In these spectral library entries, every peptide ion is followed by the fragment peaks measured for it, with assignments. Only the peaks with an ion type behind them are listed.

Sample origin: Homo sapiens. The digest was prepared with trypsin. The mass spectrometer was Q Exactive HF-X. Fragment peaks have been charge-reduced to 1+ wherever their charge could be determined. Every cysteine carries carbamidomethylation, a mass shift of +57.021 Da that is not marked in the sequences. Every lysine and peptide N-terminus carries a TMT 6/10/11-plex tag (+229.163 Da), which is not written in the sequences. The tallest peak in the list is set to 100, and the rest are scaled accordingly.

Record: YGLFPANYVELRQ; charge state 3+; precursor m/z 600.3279
112.09 4 immonium R-NH3
120.08 67 immonium F
136.08 50 immonium Y
141.10 18 internal PA-CO
147.08 8 y1
169.10 16 internal PA
201.12 4 internal VE-CO
229.12 7 internal VE
230.17 38 whole tag
250.12 12 internal NY-CO
278.11 6 internal NY
283.14 22 internal PAN
286.15 14 y2-NH3
303.18 6 y2
365.24 6 a1
377.18 4 internal NYV
393.23 12 b1
399.24 9 y3-NH3
416.26 29 y3
422.26 3 a2
450.26 52 b2
527.29 4 y4-H2O
535.35 40 a3
545.31 34 y4
563.34 100 b3
644.37 30 y5
682.41 26 a4
710.41 87 b4
807.44 12 y6
850.50 3 a6
878.50 8 b6
904.45 6 y7-NH3
921.48 19 y7
975.49 6 y8-NH3
1072.55 4 y9-NH3
1089.57 6 y9
Estimated probability: 99%